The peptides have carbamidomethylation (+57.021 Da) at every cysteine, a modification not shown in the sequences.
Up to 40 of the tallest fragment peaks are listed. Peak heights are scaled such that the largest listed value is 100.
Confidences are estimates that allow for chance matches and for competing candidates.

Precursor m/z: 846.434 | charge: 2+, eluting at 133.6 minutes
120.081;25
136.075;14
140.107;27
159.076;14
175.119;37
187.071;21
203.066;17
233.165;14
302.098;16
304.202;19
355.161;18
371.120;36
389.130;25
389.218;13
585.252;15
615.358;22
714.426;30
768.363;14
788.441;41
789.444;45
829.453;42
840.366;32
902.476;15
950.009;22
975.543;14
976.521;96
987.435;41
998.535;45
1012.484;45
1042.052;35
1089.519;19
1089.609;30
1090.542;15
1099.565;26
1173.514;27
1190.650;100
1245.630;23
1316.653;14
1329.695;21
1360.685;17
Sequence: KSEEEIDFLRSNPK [60%]
Observed mass: 1690.853 Da
What each peak is:
120.081;25 <F immonium>
136.075;14 <unknown>
140.107;27 <unknown>
159.076;14 <unknown>
175.119;37 <unknown>
187.071;21 <unknown>
203.066;17 <unknown>
233.165;14 <unknown>
302.098;16 <unknown>
304.202;19 <unknown>
355.161;18 <unknown>
371.120;36 <unknown>
389.130;25 <unknown>
389.218;13 <unknown>
585.252;15 <b5-H2O>
615.358;22 <unknown>
714.426;30 <y6>
768.363;14 <unknown>
788.441;41 <unknown>
789.444;45 <unknown>
829.453;42 <unknown>
840.366;32 <unknown>
902.476;15 <unknown>
950.009;22 <unknown>
975.543;14 <unknown>
976.521;96 <y8>
987.435;41 <unknown>
998.535;45 <unknown>
1012.484;45 <unknown>
1042.052;35 <unknown>
1089.519;19 <unknown>
1089.609;30 <y9>
1090.542;15 <unknown>
1099.565;26 <unknown>
1173.514;27 <unknown>
1190.650;100 <unknown>
1245.630;23 <unknown>
1316.653;14 <b11-H2O>
1329.695;21 <y11-H2O>
1360.685;17 <unknown>

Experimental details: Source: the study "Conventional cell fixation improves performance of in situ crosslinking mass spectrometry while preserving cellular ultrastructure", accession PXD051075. The study's record names Escherichia coli and Homo sapiens. Sample details: strain: A549; material: cells; treatment: 4% formaldehyde fixation; dose: 1 mM labeling reagent; time: 30 min labeling; medium: Ham's F-12K with 10% FBS. Digested with trypsin. Fragmentation: HCD; instrument: Orbitrap Eclipse.